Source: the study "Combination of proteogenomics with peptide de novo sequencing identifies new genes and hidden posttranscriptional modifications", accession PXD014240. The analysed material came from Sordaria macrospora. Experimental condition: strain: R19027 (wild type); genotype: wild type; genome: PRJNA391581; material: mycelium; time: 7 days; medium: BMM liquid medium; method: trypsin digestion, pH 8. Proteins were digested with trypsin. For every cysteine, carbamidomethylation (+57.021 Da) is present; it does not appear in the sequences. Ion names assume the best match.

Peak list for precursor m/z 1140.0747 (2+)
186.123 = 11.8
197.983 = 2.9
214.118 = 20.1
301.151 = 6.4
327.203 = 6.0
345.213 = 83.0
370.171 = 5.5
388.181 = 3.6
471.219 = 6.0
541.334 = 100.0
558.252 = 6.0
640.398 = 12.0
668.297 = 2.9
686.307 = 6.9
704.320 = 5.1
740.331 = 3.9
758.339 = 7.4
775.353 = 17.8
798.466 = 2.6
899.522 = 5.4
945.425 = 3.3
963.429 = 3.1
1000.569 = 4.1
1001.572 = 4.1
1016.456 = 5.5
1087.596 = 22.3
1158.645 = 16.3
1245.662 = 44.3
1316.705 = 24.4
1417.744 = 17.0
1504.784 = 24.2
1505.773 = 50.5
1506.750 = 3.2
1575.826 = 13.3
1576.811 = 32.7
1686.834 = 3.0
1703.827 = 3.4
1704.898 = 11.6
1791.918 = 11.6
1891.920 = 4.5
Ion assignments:
| m/z | ion |
|---|---|
| 345.213 | y(3) +PTK |
| 541.334 | y(5) +PV |
| 640.398 | y(6) +V |
| 798.466 | y(8) +SA |
| 899.522 | y(9) +T |
| 1000.569 | y(10) +T |
| 1087.596 | y(11) +S |
| 1158.645 | y(12) +A |
| 1245.662 | y(13) +S |
| 1316.705 | y(14) +A |
| 1417.744 | y(15) +T |
| 1504.784 | y(16) +S |
| 1575.826 | y(17) +A |
| 214.118 | b(2) +NV |
| 301.151 | b(3) +S |
| 388.181 | b(4) +S |
| 704.320 | b(7) +TSQ |
| 775.353 | b(8) +A |
| 963.429 | b(10) +ST |
| 327.203 | y(3)-H2O |
| 1686.834 | y(18)-NH3 |
| 370.171 | b(4)-H2O |
| 471.219 | b(5)-H2O |
| 558.252 | b(6)-H2O |
| 686.307 | b(7)-H2O |
| 758.339 | b(8)-NH3 |
| 945.425 | b(10)-H2O |
| 1016.456 | b(11)-H2O |
| 186.123 | a(2) |
| 1001.572 | y(10) isotope |
Best hit: NVSSTSQASTASASTTSAVPVPTK (99%)
Mods: none; Formula: C93H159N27O39; Mass error: +2.6 ppm; Bond coverage: 16 of 23; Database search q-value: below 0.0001; Protein: TOG domain-containing protein (SMACR_00859, A0A8S9A486); Species: Sordaria macrospora